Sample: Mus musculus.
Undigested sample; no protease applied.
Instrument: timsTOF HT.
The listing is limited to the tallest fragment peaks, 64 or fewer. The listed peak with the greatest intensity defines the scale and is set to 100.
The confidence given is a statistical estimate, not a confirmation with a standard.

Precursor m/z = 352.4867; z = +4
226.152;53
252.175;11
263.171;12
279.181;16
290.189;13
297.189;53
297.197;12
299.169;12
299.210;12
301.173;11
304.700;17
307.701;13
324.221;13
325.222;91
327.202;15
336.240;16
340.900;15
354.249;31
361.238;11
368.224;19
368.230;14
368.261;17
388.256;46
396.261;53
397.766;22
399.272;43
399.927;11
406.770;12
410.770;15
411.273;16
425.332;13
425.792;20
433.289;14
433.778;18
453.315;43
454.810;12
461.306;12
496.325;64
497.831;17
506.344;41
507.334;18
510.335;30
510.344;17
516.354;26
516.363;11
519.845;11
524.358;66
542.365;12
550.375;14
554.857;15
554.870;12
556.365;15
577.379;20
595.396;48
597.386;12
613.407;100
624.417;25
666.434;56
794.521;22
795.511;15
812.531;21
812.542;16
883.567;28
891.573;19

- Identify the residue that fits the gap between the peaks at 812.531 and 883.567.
  The gap comes to 71.036. The residue that fits is alanine (A), residue mass 71.037.

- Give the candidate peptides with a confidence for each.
  AVKPKAAKPKVAKA
Est. probability: 99%

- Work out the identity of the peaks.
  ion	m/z
b3	299.210
int(VKP)	325.222
int(KPK)	354.249
int(PKAA)	368.230
y4	388.256
b4	396.261
b8(2+)	397.766
int(KAAK)	399.272
y8(2+)	406.770
y9-NH3(2+)	433.778
int(PKAAK)	496.325
y10-NH3(2+)	497.831
y10(2+)	506.344
b5-NH3	507.334
b10(2+)	510.344
y5	516.354
b5	524.358
y11(2+)	554.857
b6-H2O	577.379
b6	595.396
y6	613.407
b7	666.434
b8	794.521
y8-NH3	795.511
y8	812.531
y9	883.567
b9	891.573

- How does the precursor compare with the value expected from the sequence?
  Against the calculated m/z of 352.4856, the error is +3.1 ppm.

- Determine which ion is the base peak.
  Peak m/z 613.407 -> y6: the last 6 residues (PKVAKA), charge 1+.

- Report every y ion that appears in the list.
  y4, y5, y6, y8, y9, y10 and y11.